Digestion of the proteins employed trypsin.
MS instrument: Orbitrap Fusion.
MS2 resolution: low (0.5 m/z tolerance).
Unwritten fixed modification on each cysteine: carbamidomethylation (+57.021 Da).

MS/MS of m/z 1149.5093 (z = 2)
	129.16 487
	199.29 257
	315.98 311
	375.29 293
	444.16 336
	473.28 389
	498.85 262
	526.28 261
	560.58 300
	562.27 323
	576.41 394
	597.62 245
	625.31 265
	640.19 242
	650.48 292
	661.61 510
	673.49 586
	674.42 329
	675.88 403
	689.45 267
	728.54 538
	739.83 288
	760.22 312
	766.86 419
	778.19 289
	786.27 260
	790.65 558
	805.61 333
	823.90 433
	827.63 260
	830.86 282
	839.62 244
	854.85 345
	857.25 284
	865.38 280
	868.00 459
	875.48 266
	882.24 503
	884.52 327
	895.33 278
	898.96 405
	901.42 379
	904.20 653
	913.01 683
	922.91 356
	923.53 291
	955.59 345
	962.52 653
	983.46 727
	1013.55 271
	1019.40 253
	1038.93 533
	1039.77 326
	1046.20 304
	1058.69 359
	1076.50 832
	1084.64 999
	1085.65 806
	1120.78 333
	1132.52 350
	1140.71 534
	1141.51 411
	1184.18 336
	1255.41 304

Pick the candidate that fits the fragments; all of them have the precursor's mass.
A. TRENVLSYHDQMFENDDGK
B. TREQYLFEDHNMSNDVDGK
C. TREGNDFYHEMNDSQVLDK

C: TREGNDFYHEMNDSQVLDK. Per candidate, the matched b and y ions number 5 for A, 2 for B and 14 for C.

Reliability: 99%
Peak annotations:
983.46 b8
673.49 b6
1140.71 precursor-H2O(2+)
129.16 y1-H2O
444.16 b4
674.42 b6 13C
375.29 y3
739.83 y12(2+)
689.45 y6
625.31 b10(2+)
786.27 y7-H2O